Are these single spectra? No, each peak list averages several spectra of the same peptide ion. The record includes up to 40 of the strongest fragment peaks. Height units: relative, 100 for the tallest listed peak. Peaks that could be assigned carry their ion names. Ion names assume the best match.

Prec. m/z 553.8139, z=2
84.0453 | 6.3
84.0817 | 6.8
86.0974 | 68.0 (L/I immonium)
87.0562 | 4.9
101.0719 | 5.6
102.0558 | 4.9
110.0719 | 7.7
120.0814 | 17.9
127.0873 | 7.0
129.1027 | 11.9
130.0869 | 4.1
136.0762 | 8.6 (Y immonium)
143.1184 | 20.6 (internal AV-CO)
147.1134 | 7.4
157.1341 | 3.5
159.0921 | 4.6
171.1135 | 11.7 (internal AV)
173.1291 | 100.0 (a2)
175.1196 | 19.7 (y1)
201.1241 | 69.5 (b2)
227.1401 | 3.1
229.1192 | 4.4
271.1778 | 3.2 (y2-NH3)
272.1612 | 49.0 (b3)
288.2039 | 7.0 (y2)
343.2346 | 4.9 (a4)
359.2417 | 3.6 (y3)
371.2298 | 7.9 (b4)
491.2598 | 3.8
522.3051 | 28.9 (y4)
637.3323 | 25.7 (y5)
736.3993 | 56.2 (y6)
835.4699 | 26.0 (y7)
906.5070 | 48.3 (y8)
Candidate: SLAVVDYALR [high, 99%]
Elemental formula: C50H83N13O15
Calculated mass: 1105.6132 Da
Cleavages seen: 8 of 9
Protein match: Type IV methyl-directed restriction enzyme EcoKMcrB subunit (mcrB, P15005)
Taxon: Escherichia coli
Order not fixed by the main ion series: S1-L2

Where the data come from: The sample comes from Escherichia coli. Frag. method: HCD.